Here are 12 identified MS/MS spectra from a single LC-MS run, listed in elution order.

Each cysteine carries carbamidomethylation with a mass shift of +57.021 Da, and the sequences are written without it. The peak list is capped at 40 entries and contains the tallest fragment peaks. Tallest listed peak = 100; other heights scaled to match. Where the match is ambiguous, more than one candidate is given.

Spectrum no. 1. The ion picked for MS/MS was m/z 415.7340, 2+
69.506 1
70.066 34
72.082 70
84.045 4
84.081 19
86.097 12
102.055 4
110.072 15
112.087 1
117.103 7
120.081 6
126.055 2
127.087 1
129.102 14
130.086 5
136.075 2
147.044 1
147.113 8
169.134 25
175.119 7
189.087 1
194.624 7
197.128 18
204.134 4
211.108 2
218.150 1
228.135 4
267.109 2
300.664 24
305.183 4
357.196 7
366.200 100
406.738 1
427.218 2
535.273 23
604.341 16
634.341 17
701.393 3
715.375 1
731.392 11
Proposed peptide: VPVTESAK
Confidence: very strong
Mass error: -1.3 ppm
Explained intensity: 76%
Bond coverage: 6 of 7
Ion assignments: [(70.066, "immonium P"), (72.082, "immonium V"), (84.045, "immonium E-H2O"), (84.081, "immonium K-NH3"), (102.055, "immonium E"), (129.102, "y1-H2O"), (130.086, "y1-NH3"), (147.113, "y1"), (169.134, "a2"), (197.128, "b2"), (218.150, "y2"), (305.183, "y3"), (357.196, "y7-H2O^2"), (366.200, "y7^2"), (427.218, "int PVTE"), (535.273, "y5"), (634.341, "y6"), (731.392, "y7")]

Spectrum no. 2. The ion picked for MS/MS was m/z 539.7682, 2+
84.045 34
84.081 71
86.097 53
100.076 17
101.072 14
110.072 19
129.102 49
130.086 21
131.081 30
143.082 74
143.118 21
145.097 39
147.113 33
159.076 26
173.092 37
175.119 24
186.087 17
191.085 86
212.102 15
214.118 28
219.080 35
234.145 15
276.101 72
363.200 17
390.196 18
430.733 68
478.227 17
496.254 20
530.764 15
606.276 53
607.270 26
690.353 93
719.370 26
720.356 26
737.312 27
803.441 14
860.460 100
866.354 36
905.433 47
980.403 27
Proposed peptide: SMGLGQSRDK
Confidence: very strong
Mass error: -1.7 ppm
Explained intensity: 54%
Bond coverage: 5 of 9
Ion assignments: [(84.045, "immonium Q-NH3"), (84.081, "immonium K-NH3"), (86.097, "immonium L/I"), (101.072, "immonium Q"), (129.102, "y1-H2O"), (130.086, "y1-NH3"), (147.113, "y1"), (186.087, "int GQ"), (191.085, "a2"), (219.080, "b2"), (276.101, "b3"), (430.733, "y8^2"), (496.254, "y9^2"), (530.764, "prec-H2O^2"), (690.353, "y6"), (803.441, "y7"), (860.460, "y8")]

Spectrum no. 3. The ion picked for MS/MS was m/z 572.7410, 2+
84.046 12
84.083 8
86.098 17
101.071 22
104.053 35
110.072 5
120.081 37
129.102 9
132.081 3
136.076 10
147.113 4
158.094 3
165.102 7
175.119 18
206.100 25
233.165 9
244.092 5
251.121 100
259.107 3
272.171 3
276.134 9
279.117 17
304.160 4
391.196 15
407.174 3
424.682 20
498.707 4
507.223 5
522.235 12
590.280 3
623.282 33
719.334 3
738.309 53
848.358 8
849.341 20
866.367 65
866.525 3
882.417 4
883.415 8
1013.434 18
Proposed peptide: MFQDTMSER
Confidence: very strong
Mass error: -1.3 ppm
Explained intensity: 79%
Bond coverage: 8 of 8
Ion assignments: [(101.071, "immonium Q"), (104.053, "immonium M"), (120.081, "immonium F"), (158.094, "y1-NH3"), (175.119, "y1"), (244.092, "int QD"), (251.121, "a2"), (276.134, "int FQ"), (279.117, "b2"), (304.160, "y2"), (391.196, "y3"), (407.174, "b3"), (424.682, "y7-H2O^2"), (498.707, "y8-NH3^2"), (507.223, "y8^2"), (522.235, "y4"), (623.282, "y5"), (738.309, "y6"), (848.358, "y7-H2O"), (849.341, "y7-NH3"), (866.367, "y7"), (1013.434, "y8")]

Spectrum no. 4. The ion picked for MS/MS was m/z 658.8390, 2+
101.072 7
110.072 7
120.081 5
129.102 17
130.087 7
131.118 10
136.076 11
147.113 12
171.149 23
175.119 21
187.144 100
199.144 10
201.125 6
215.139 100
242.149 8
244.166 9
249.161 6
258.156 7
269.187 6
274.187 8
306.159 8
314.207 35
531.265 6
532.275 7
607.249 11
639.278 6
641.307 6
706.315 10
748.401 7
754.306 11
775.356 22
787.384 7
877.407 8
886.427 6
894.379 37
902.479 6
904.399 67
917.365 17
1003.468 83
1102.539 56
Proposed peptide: TLVVEDQEEVR
Confidence: very strong
Mass error: +1.1 ppm
Explained intensity: 68%
Bond coverage: 7 of 10
Ion assignments: [(101.072, "immonium Q"), (171.149, "int VV-CO"), (175.119, "y1"), (187.144, "a2"), (199.144, "int VV"), (215.139, "b2"), (274.187, "y2"), (314.207, "b3"), (532.275, "y4"), (775.356, "y6"), (904.399, "y7"), (1003.468, "y8"), (1102.539, "y9")]
Further peaks fit a co-eluting peptide: RVLEYSPGVSVQQGNNAR, charge 3, m/z 658.68; its peaks: y5 531.265, b6 748.401, y7 787.384, b8 902.479

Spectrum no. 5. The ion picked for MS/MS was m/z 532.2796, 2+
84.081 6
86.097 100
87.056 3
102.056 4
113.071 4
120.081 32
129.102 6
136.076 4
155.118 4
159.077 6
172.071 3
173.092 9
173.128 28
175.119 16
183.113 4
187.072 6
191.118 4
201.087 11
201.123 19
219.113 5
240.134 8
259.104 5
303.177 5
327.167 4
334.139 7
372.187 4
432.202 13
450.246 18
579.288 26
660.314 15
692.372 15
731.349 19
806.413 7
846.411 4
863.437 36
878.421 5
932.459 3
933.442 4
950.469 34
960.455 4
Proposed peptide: LSGNLEFQR
Confidence: very strong
Mass error: -1.1 ppm
Explained intensity: 74%
Bond coverage: 8 of 8
Ion assignments: [(86.097, "immonium L/I"), (87.056, "immonium N"), (102.056, "immonium E"), (120.081, "immonium F"), (172.071, "int GN"), (173.128, "a2"), (175.119, "y1"), (183.113, "b2-H2O"), (201.123, "b2"), (240.134, "b3-H2O"), (259.104, "int SGN"), (303.177, "y2"), (372.187, "b4"), (450.246, "y3"), (579.288, "y4"), (692.372, "y5"), (806.413, "y6"), (846.411, "y7-NH3"), (863.437, "y7"), (932.459, "y8-H2O"), (933.442, "y8-NH3"), (950.469, "y8")]
Further peaks fit a co-eluting peptide: DAFAEVPCR, charge 2, m/z 532.74; its peaks: b2 187.072, b3 334.139, y3 432.202, y5 660.314, y6 731.349, y7 878.421

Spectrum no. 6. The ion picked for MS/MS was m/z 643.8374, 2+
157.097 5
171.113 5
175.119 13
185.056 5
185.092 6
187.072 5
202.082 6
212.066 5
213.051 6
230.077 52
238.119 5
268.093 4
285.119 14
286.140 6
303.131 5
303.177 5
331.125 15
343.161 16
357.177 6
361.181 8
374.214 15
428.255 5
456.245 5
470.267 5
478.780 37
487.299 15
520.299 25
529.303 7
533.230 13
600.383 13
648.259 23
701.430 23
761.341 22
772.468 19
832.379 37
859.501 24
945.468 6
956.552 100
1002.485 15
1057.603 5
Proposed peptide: DNTPSATLLAQR
Confidence: very strong
Mass error: -1.8 ppm
Explained intensity: 68%
Bond coverage: 10 of 11
Ion assignments: [(157.097, "int PS-CO"), (175.119, "y1"), (185.092, "int PS"), (202.082, "a2"), (212.066, "b2-H2O"), (213.051, "b2-NH3"), (230.077, "b2"), (303.131, "a3"), (303.177, "y2"), (331.125, "b3"), (357.177, "int TPSA"), (374.214, "y3"), (470.267, "y4-NH3"), (478.780, "y9^2"), (487.299, "y4"), (520.299, "y10-H2O^2"), (529.303, "y10^2"), (600.383, "y5"), (701.430, "y6"), (772.468, "y7"), (859.501, "y8"), (956.552, "y9"), (1057.603, "y10")]
Further peaks fit a co-eluting peptide: ADVGIALDGDADR, charge 2, m/z 644.31; its peaks: b2 187.072, b3 286.140, b4 343.161, y3 361.181, b5 456.245, y5 533.230, y6 648.259, y7 761.341, y8 832.379, y9 945.468, y10 1002.485

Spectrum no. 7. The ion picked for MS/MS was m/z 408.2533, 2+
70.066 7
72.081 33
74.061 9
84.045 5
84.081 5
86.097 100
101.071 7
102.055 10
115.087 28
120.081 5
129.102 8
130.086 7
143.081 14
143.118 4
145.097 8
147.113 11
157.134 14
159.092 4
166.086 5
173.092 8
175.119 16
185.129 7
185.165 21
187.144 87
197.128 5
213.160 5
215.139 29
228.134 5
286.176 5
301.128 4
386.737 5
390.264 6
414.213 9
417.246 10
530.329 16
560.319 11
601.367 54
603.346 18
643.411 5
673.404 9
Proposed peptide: TLALLER
Confidence: strong
Mass error: +1.0 ppm
Explained intensity: 59%
Bond coverage: 4 of 6
Ion assignments: [(74.061, "a1"), (84.045, "immonium E-H2O"), (86.097, "immonium L/I"), (102.055, "immonium E"), (157.134, "int LA-CO"), (175.119, "y1"), (185.129, "int LA"), (187.144, "a2"), (197.128, "b2-H2O"), (215.139, "b2"), (286.176, "b3"), (417.246, "y3"), (530.329, "y4"), (601.367, "y5")]

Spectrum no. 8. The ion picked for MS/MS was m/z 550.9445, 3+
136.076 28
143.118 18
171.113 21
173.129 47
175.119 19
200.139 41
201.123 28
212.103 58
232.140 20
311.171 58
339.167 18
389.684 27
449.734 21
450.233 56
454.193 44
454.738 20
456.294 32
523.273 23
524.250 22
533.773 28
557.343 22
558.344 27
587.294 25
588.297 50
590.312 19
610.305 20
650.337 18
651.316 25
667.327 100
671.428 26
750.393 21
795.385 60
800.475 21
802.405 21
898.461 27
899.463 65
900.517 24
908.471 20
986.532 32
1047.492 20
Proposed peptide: EGGLDLSALQGSGPHGR
Confidence: very strong
Mass error: -0.3 ppm
Explained intensity: 33%
Bond coverage: 9 of 16
Ion assignments: [(175.119, "y1"), (232.140, "y2"), (339.167, "b4-H2O"), (389.684, "y8-NH3^2"), (454.193, "b5-H2O"), (454.738, "y9^2"), (523.273, "y5"), (533.773, "y11^2"), (590.312, "y12^2"), (610.305, "y6"), (667.327, "y7"), (795.385, "y8"), (908.471, "y9")]

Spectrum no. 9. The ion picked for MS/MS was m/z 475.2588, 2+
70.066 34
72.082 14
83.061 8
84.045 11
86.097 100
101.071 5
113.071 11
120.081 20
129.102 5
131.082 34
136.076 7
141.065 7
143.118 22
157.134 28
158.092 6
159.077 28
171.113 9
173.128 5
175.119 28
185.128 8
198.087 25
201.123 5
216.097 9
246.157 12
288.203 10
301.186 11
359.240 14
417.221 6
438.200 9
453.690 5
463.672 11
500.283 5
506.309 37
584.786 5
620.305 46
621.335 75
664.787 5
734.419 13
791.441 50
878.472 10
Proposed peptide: ASGLDFLAR
Confidence: very strong
Mass error: +0.2 ppm
Explained intensity: 71%
Bond coverage: 8 of 8
Ion assignments: [(86.097, "immonium L/I"), (120.081, "immonium F"), (131.082, "a2"), (141.065, "b2-H2O"), (143.118, "int GL-CO"), (157.134, "int LA-CO"), (158.092, "y1-NH3"), (159.077, "b2"), (171.113, "int GL"), (175.119, "y1"), (185.128, "int LA"), (198.087, "b3-H2O"), (216.097, "b3"), (246.157, "y2"), (359.240, "y3"), (506.309, "y4"), (621.335, "y5"), (734.419, "y6"), (791.441, "y7"), (878.472, "y8")]

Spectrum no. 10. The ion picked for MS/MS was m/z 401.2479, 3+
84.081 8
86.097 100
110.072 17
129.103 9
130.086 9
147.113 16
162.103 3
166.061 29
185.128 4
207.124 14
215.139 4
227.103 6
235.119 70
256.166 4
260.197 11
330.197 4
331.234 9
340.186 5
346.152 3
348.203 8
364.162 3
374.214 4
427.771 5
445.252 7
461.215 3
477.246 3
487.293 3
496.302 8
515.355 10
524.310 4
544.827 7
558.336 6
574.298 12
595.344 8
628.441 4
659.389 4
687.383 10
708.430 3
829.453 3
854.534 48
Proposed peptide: LPHPEILAALK
Confidence: very strong
Mass error: -1.0 ppm
Explained intensity: 89%
Bond coverage: 9 of 10
Ion assignments: [(84.081, "immonium K-NH3"), (86.097, "immonium L/I"), (110.072, "immonium H"), (129.103, "y1-H2O"), (130.086, "y1-NH3"), (147.113, "y1"), (185.128, "int LA"), (207.124, "int PH-CO"), (227.103, "int PE"), (235.119, "int PH"), (256.166, "int LAA"), (260.197, "y2"), (331.234, "y3"), (340.186, "int PEI"), (346.152, "int HPE-H2O"), (348.203, "b3"), (364.162, "int HPE"), (427.771, "y8^2"), (445.252, "b4"), (461.215, "int PHPE"), (477.246, "int HPEI"), (487.293, "y9-H2O^2"), (496.302, "y9^2"), (515.355, "y5"), (524.310, "int PEILA"), (544.827, "y10^2"), (574.298, "b5"), (595.344, "int PEILAA"), (628.441, "y6"), (659.389, "a6"), (687.383, "b6"), (854.534, "y8")]

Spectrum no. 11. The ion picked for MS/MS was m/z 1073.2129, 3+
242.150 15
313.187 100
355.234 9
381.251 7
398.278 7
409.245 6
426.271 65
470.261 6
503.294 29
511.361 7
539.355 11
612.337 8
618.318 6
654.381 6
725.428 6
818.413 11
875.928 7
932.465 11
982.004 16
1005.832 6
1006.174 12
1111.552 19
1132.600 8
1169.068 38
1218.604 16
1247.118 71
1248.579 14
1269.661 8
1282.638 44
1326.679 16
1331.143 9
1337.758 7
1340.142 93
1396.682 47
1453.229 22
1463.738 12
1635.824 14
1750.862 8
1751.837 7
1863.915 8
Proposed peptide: ALQLIDAGVDCVVIDTAHGHSQSVIDQVTR
Confidence: very strong
Mass error: -0.9 ppm
Explained intensity: 93%
Bond coverage: 18 of 29
Ion assignments: [(242.150, "int LQ"), (313.187, "b3"), (355.234, "int LQL"), (398.278, "a4"), (409.245, "b4-NH3"), (426.271, "b4"), (470.261, "int QLID"), (503.294, "y4"), (511.361, "a5"), (539.355, "b5"), (618.318, "y5"), (654.381, "b6"), (725.428, "b7"), (818.413, "y15^2"), (875.928, "y16^2"), (932.465, "y17^2"), (982.004, "y18^2"), (1111.552, "y20^2"), (1132.600, "y10"), (1169.068, "y21^2"), (1218.604, "y22^2"), (1247.118, "y23^2"), (1269.661, "y11"), (1282.638, "y24^2"), (1326.679, "y12"), (1331.143, "y25-H2O^2"), (1340.142, "y25^2"), (1396.682, "y26^2"), (1453.229, "y27^2"), (1463.738, "y13"), (1635.824, "y15"), (1750.862, "y16"), (1863.915, "y17")]

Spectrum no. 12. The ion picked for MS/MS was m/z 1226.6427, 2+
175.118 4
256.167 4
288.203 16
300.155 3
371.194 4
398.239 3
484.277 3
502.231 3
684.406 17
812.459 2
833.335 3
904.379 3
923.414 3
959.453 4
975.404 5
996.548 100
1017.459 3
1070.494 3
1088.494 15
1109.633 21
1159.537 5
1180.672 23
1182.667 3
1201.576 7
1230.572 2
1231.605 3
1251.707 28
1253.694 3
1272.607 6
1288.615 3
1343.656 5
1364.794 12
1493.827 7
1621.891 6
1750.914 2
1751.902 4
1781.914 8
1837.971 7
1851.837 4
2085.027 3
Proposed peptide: LAALDMSEQEIAALPSQPIADLR
Confidence: very strong
Mass error: +1.2 ppm
Explained intensity: 83%
Bond coverage: 15 of 22
Ion assignments: [(175.118, "y1"), (256.167, "b3"), (288.203, "y2"), (300.155, "int ALD"), (371.194, "int QEI"), (484.277, "b5"), (684.406, "y6"), (812.459, "y7"), (959.453, "b9"), (996.548, "y9"), (1070.494, "b10-H2O"), (1088.494, "b10"), (1109.633, "y10"), (1180.672, "y11"), (1201.576, "b11"), (1251.707, "y12"), (1272.607, "b12"), (1343.656, "b13"), (1364.794, "y13"), (1493.827, "y14"), (1621.891, "y15"), (1750.914, "y16"), (1837.971, "y17")]

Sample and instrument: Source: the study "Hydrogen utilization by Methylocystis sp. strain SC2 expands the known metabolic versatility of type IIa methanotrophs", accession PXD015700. This sample is of Methylocystis hydrogenophila origin. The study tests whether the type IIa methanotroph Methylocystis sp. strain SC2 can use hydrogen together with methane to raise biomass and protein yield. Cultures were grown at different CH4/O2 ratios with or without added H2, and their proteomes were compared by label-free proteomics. The sample: strain: SC2; material: cells. Cleavage enzyme: trypsin. The mass spectrometer used for acquisition was Q Exactive.